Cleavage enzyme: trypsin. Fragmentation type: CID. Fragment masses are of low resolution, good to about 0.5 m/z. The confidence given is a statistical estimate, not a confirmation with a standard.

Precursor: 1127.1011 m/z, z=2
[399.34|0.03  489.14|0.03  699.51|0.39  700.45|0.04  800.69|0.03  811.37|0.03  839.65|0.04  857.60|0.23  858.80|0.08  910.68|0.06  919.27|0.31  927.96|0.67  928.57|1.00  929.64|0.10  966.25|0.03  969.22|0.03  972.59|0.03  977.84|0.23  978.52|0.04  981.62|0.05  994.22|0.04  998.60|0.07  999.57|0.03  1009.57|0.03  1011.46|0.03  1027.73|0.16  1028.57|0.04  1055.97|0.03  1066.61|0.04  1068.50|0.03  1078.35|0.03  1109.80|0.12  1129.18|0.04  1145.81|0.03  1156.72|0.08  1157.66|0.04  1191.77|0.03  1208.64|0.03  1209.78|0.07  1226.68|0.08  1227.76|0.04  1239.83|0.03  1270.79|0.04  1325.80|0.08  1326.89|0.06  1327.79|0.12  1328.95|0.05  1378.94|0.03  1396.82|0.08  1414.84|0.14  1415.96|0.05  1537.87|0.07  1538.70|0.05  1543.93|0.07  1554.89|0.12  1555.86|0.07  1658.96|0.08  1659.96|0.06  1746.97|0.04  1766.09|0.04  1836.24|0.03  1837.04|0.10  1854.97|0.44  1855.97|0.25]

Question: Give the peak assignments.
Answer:
699.51	y7
800.69	y8 +T
857.60	y9 +G
928.57	y10 +A
1027.73	y11 +V
1156.72	y12 +E
1270.79	y13 +N
1327.79	y14 +G
1414.84	y15 +S
1543.93	y16 +E
1658.96	y17 +D
1854.97	y19 +PV
927.96	y19 2+
977.84	y20 2+ +V
399.34	b4
1226.68	b12
1325.80	b13 +V
1554.89	b16 +AGT
910.68	y10-H2O
1837.04	y19-H2O
919.27	y19-H2O 2+
1208.64	b12-H2O
1209.78	b12-NH3
1537.87	b16-NH3
1746.97	b18-H2O
700.45	y7 isotope
929.64	y10 isotope
1028.57	y11 isotope
1157.66	y12 isotope
1227.76	b12 isotope
1326.89	b13 isotope
1328.95	y14 isotope
1415.96	y15 isotope
1538.70	b16-NH3 isotope
1555.86	b16 isotope
1659.96	y17 isotope
1855.97	y19 isotope

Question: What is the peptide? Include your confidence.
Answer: VSLVPVDESGNEVAGTPIAGTIK
How sure: 0.99